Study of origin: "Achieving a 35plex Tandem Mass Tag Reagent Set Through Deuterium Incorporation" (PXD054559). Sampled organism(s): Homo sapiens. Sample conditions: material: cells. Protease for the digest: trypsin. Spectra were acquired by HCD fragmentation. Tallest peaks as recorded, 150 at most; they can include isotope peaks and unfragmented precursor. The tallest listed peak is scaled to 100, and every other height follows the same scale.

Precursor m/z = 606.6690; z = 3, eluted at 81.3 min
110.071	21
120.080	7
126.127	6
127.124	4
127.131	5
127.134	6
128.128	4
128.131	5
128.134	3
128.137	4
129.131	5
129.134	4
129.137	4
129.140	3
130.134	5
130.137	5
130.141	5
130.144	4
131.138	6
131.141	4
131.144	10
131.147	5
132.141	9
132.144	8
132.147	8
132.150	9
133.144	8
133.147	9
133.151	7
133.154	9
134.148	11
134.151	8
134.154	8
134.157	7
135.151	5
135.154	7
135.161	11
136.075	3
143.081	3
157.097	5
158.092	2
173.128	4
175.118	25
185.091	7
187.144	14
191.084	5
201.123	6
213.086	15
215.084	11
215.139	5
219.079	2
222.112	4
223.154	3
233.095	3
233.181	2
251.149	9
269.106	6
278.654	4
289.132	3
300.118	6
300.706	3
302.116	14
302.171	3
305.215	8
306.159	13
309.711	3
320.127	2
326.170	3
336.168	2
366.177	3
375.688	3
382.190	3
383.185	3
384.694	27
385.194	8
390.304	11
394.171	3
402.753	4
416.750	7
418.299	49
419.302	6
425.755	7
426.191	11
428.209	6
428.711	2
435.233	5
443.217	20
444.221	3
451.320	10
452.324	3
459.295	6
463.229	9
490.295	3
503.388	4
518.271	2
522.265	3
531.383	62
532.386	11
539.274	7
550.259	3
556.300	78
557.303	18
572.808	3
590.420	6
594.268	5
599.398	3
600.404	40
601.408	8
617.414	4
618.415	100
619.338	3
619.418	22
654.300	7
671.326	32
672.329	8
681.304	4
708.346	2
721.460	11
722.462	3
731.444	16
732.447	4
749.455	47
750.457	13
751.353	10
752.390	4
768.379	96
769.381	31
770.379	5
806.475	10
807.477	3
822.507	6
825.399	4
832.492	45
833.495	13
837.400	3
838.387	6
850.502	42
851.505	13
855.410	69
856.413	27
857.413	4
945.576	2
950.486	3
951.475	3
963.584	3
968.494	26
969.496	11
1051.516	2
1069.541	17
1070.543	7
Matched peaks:
mz,ion
618.415,b3
768.379,y6
556.300,y4
855.410,y7
531.383,b2
418.299,b1
749.455,b4
832.492,b5-H2O
850.502,b5
600.404,b3-H2O
671.326,y5
769.381,y6 isotope
856.413,y7 isotope
384.694,y6++
968.494,y8
175.118,y1
619.418,b3 isotope
110.071,imm H
443.217,y3
557.303,y4 isotope
1069.541,y9
731.444,b4-H2O
213.086,int(PD)
302.116,int(SMT-H2O)
187.144,int(TL-CO)
306.159,y2
750.457,b4 isotope
851.505,b5 isotope
833.495,b5-H2O isotope
135.161,tag reporter
532.386,b2 isotope
134.148,tag reporter
426.191,y3-NH3
215.084,int(MT-H2O)
969.496,y8 isotope
721.460,a4
390.304,a1
131.144,tag reporter
751.353,y6-NH3
132.141,tag reporter
251.149,int(LH)
133.154,tag reporter
463.229,int(PDLH)
133.147,tag reporter
132.150,tag reporter
133.144,tag reporter
672.329,y5 isotope
132.144,tag reporter
305.215,intact tag
132.147,tag reporter
385.194,y6++ isotope
134.151,tag reporter
134.154,tag reporter
601.408,b3-H2O isotope
133.151,tag reporter
134.157,tag reporter
654.300,y5-NH3
539.274,y4-NH3
185.091,int(SP)
1070.543,y9 isotope
135.154,tag reporter
126.127,tag reporter
300.118,int(SPD)
428.209,y7++
131.138,tag reporter
822.507,a5
590.420,a3
419.302,b1 isotope
201.123,int(LS)
838.387,y7-NH3
269.106,int(HM)
127.134,tag reporter
135.151,tag reporter
215.139,int(TL)
130.134,tag reporter
770.379,y6 2nd isotope
130.137,tag reporter
131.147,tag reporter
128.131,tag reporter
191.084,int(SM-CO)
130.141,tag reporter
157.097,int(SP-CO)
594.268,int(PDLHM)
129.131,tag reporter
127.131,tag reporter
129.134,tag reporter
129.137,tag reporter
222.112,y3++
130.144,tag reporter
127.124,tag reporter
173.128,int(LS-CO)
732.447,b4-H2O isotope
131.141,tag reporter
503.388,a2
857.413,y7 2nd isotope
128.128,tag reporter
128.137,tag reporter
278.654,y4++
128.134,tag reporter
289.132,y2-NH3
366.177,int(DLH)
233.095,int(MT)
722.462,a4 isotope
129.140,tag reporter
382.190,int(LHM)
950.486,y8-H2O
326.170,int(PDL)
302.171,int(TLS)
837.400,y7-H2O
963.584,b6
375.688,y6-H2O++
951.475,y8-NH3
223.154,int(LH-CO)
444.221,y3 isotope
945.576,b6-H2O
158.092,y1-NH3
428.711,y7++ isotope
320.127,int(SMT)
336.168,y5++
219.079,int(SM)
Potential peptides:
#1 (+304.21)-LLSMTLSPDLHMR: 0.99
Precursor mass error: -0.7 ppm
Intensity explained: 93%
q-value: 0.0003
From protein: Tubulin-specific chaperone D (TBCD, Q9BTW9)
Residues the ladder does not order: none